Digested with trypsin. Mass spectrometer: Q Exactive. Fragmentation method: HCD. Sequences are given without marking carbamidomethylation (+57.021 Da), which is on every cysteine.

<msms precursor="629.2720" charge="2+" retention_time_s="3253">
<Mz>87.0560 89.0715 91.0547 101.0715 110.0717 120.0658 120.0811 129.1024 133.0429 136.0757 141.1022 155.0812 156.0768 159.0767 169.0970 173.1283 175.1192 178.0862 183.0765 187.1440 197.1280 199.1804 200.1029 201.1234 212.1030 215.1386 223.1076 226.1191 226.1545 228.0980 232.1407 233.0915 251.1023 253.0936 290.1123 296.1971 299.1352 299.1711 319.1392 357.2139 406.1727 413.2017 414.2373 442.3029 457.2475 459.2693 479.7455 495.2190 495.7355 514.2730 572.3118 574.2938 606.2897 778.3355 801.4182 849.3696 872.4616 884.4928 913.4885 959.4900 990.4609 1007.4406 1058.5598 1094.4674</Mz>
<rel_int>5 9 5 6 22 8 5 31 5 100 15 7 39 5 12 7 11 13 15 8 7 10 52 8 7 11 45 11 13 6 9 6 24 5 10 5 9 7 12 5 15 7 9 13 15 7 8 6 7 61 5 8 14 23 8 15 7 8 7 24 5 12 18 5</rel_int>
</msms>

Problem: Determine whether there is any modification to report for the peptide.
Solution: No modification to report.

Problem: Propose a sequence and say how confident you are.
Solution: YSGTAGDSLSYH
Confidence in the match: 99%

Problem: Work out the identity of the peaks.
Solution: Imm-H = 110.0717, Imm-Y = 136.0757, y1 = 156.0768, a2 = 223.1076, b2-18 = 233.0915, b2 = 251.1023, b3-18 = 290.1123, y2 = 319.1392, y3 = 406.1727, y10-18^2+ = 495.2190, y5 = 606.2897, y7 = 778.3355, y8 = 849.3696, y10 = 1007.4406, y11 = 1094.4674

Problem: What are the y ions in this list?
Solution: y1, y2, y3, y5, y7, y8, y10 and y11.

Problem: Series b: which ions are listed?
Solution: b2.